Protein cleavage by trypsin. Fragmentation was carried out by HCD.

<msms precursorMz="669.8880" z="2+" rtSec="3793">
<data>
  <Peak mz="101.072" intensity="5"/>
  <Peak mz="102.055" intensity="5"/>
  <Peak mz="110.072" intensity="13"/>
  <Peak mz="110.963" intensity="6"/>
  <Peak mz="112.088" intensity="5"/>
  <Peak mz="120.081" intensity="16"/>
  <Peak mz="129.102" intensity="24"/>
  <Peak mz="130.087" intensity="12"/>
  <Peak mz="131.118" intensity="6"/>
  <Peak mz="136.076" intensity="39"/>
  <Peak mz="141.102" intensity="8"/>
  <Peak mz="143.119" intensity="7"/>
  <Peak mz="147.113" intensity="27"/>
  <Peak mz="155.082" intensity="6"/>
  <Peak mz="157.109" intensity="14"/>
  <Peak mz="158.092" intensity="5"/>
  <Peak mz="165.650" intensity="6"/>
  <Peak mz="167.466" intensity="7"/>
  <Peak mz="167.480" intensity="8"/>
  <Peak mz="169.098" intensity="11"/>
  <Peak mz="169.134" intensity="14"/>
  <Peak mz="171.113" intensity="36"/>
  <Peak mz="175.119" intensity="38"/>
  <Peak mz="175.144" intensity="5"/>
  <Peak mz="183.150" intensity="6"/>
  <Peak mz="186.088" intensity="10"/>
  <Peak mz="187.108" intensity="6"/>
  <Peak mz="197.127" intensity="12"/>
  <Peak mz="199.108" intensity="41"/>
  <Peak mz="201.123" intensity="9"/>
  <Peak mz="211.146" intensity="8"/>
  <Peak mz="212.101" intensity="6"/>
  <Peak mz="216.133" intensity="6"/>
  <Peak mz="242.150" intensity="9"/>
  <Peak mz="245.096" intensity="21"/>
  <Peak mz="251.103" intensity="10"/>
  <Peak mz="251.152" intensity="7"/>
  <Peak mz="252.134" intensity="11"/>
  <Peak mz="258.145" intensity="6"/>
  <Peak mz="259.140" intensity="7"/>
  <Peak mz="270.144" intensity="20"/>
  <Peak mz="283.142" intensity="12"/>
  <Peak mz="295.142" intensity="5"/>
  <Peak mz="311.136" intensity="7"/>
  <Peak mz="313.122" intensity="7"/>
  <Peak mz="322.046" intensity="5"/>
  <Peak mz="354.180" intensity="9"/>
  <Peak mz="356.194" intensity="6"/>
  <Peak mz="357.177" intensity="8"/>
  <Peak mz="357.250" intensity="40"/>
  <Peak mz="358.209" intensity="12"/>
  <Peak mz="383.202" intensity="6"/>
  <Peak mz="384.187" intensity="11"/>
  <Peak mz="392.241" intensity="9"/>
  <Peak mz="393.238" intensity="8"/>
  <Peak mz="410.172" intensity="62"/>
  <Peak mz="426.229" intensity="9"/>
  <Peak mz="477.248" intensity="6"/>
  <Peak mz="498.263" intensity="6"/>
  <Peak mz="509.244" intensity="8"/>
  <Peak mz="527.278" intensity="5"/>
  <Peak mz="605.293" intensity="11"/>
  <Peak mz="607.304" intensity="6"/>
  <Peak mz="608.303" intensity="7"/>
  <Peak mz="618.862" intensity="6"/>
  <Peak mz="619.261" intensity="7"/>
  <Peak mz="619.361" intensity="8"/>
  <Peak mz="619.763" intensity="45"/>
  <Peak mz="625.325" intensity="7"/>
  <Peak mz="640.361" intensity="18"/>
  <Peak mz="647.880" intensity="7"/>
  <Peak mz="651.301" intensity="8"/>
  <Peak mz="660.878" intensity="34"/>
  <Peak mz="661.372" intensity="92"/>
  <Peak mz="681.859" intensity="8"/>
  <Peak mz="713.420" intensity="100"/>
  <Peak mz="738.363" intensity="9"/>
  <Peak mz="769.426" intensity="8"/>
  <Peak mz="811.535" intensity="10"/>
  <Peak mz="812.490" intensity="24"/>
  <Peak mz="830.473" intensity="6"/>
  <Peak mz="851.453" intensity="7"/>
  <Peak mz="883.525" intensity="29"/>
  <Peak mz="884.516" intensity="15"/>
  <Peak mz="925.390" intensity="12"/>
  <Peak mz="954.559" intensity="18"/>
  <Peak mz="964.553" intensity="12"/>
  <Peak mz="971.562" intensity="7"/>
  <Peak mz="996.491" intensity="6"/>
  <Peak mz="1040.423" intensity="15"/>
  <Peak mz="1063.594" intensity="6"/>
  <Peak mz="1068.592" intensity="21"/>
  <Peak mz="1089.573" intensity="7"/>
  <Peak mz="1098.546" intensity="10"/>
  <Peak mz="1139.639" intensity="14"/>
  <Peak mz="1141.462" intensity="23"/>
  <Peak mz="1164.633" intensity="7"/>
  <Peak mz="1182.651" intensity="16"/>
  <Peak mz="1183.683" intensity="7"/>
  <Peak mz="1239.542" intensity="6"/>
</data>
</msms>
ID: RPNC[Carbamidomethyl]PIILVTR
Estimated probability: 99%
Other possibilities: nothing close
Calculated mass: 1337.7602 Da; Explained intensity: 23%; Bond coverage: 8 of 10; Termini: one end was not made by the enzyme
Labelled peaks: 112.088 (immonium R-NH3) | 157.109 (y1-H2O) | 158.092 (y1-NH3) | 175.119 (y1) | 259.140 (y2-NH3) | 358.209 (y3-NH3) | 426.229 (b7++) | 660.878 (parent-H2O++) | 661.372 (parent-NH3++) | 738.363 (b6) | 811.535 (y7) | 851.453 (b7) | 954.559 (y8-NH3) | 964.553 (b8) | 971.562 (y8) | 1063.594 (b9) | 1068.592 (y9-NH3) | 1164.633 (b10) | 1182.651 (y10)